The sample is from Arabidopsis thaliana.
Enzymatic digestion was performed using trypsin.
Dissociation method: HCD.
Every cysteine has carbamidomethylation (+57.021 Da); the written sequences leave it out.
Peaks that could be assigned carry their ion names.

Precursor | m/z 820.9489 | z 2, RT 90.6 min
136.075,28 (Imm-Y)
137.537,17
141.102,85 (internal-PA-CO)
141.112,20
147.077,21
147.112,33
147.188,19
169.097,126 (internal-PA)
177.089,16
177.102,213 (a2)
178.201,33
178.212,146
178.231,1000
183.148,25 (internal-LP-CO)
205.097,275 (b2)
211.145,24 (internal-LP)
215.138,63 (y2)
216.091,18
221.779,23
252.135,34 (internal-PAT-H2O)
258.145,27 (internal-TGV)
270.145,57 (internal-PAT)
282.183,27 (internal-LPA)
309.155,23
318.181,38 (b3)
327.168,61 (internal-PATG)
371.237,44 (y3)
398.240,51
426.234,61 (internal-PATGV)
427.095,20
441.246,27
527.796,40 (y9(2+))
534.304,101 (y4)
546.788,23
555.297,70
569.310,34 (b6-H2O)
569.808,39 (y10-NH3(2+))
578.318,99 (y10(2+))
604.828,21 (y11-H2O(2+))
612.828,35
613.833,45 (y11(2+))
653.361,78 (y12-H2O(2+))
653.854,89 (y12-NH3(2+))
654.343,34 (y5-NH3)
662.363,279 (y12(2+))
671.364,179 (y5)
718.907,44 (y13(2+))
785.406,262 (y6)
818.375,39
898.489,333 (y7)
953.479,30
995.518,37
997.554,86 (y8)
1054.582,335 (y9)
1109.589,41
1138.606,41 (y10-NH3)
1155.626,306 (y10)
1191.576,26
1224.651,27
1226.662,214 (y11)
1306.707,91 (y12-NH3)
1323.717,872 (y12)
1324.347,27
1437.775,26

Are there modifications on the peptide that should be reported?
The answer is no.

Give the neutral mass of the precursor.
(m/z − 1.00728) × 2 = 1639.883 Da.

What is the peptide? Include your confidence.
GFLPATGVLNHYRPV
Assignment confidence: near certain